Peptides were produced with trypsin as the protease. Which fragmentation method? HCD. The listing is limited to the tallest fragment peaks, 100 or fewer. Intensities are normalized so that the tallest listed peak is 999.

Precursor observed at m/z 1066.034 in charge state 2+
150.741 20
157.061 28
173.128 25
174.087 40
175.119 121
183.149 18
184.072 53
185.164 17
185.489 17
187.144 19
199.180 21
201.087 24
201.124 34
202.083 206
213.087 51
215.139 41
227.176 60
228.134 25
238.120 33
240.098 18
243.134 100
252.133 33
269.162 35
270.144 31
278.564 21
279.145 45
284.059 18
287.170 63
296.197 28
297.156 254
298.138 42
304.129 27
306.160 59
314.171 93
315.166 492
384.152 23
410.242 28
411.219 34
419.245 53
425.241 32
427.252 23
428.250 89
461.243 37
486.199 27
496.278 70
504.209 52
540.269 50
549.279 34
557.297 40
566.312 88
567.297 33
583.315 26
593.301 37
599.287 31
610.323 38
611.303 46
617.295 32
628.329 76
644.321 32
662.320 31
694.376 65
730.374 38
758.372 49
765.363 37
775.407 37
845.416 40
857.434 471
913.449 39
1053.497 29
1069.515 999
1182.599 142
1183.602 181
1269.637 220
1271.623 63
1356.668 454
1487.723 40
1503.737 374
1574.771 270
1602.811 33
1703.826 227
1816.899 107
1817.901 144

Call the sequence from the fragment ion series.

The precursor's neutral mass is 2130.053 Da, given m/z 1066.034 and charge 2+.

y series, read from the C-terminus, starting from water plus a proton (19.018):
y1 175.119: +156.101 = R
y2 306.160: +131.041 = M
y3 419.245: +113.085 = L/I
y4 566.312: +147.067 = F
y5 694.376: +128.064 = Q
y6 857.434: +163.058 = Y
y8 1069.515: +212.081 = a gap consistent with D + P
y9 1182.599: +113.084 = L/I
y10 1269.637: +87.038 = S
y11 1356.668: +87.031 = S
y12 1503.737: +147.069 = F
y13 1574.771: +71.034 = A
y14 1703.826: +129.055 = E
y15 1816.899: +113.073 = L/I
The gap from the last y ion to the whole peptide (MH+) is 314.16, which corresponds to a gap consistent with K + W

Reading from the N-terminal end, the b series starts at a proton (1.007):
b2 202.083: +201.076 = a gap consistent with N + S
b3 315.166: +113.083 = L/I
b4 428.250: +113.084 = L/I
b5 557.297: +129.047 = E
b6 628.329: +71.032 = A
b7 775.407: +147.078 = F

Putting the steps together: <gap 201.076>LLEAFSSL<gap 212.081>YQFLMR. This is not a full sequence. L is written for L/I.

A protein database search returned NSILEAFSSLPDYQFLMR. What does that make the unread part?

201.076 Da is NS, whose residues add up to 201.075.
212.081 Da is PD, whose residues add up to 212.080.
The whole peptide comes to 2130.046 Da, against 2130.053 measured.

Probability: 99%
Marked peaks:
- y1, 175.119
- y2, 306.160
- y3, 419.245
- y4, 566.312
- y5, 694.376
- y6, 857.434
- y8, 1069.515
- y9, 1182.599
- y10, 1269.637
- y11, 1356.668
- y12, 1503.737
- y13, 1574.771
- y14, 1703.826
- y15, 1816.899
- b2, 202.083
- b3, 315.166
- b4, 428.250
- b5, 557.297
- b6, 628.329
- b7, 775.407
- y4-NH3, 549.279
- b2-H2O, 184.072
- b3-H2O, 297.156
- b3-NH3, 298.138
- b4-H2O, 410.242
- b4-NH3, 411.219
- b5-NH3, 540.269
- b6-H2O, 610.323
- b6-NH3, 611.303
- b7-NH3, 758.372
- b8-NH3, 845.416
- a2, 174.087
- a3, 287.170
- internal SI-CO, 173.128
- internal IL-CO, 199.180
- internal EA, 201.087
- internal SI, 201.124
- internal PD, 213.087
- internal LE-CO, 215.139
- internal IL, 227.176
- internal LE, 243.134
- internal LEA, 314.171
- internal LEAF, 461.243
- internal PDYQ, 504.209
- y9 M+1, 1183.602
- y15 M+1, 1817.901